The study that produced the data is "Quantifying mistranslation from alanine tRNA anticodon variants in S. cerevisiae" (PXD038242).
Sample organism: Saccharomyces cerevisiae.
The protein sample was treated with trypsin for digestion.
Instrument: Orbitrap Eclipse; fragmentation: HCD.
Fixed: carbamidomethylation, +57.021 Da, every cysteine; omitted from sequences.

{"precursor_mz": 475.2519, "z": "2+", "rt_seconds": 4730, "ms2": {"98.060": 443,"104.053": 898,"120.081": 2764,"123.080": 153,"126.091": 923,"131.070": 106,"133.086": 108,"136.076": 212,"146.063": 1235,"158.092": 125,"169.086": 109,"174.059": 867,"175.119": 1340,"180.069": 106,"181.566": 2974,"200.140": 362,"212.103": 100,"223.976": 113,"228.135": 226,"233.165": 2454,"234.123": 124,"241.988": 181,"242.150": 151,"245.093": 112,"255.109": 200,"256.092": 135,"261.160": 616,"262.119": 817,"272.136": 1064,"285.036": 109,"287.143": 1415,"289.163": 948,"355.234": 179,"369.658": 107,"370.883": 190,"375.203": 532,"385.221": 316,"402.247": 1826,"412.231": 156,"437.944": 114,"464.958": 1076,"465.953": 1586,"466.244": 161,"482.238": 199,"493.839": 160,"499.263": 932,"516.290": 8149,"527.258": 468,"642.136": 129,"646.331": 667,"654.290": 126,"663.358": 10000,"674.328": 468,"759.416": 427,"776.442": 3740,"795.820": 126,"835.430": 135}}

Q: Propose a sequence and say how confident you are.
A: (+42.01)-MLFNINR
Estimated confidence: 99%
Alternatives: none

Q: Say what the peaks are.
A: 104.05 (immonium M), 120.08 (immonium F), 146.06 (a1), 158.09 (y1-NH3), 174.06 (b1), 175.12 (y1), 200.14 (int NI-CO), 228.14 (int NI), 233.17 (int LF-CO), 234.12 (int FN-CO), 261.16 (int LF), 262.12 (int FN), 272.14 (y2-NH3), 287.14 (b2), 289.16 (y2), 375.20 (int LFN), 385.22 (y3-NH3), 402.25 (y3), 466.24 (p-H2O++), 499.26 (y4-NH3), 516.29 (y4), 646.33 (y5-NH3), 663.36 (y5), 759.42 (y6-NH3), 776.44 (y6)

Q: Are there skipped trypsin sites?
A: It has none.

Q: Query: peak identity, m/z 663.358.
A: The identity of the m/z 663.358 peak is y5: the last 5 residues (FNINR), charge 1+.

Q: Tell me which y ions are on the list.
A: y1, y2, y3, y4, y5 and y6.

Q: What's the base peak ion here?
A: The signal at m/z 663.358 is annotated y5: the last 5 residues (FNINR), charge 1+.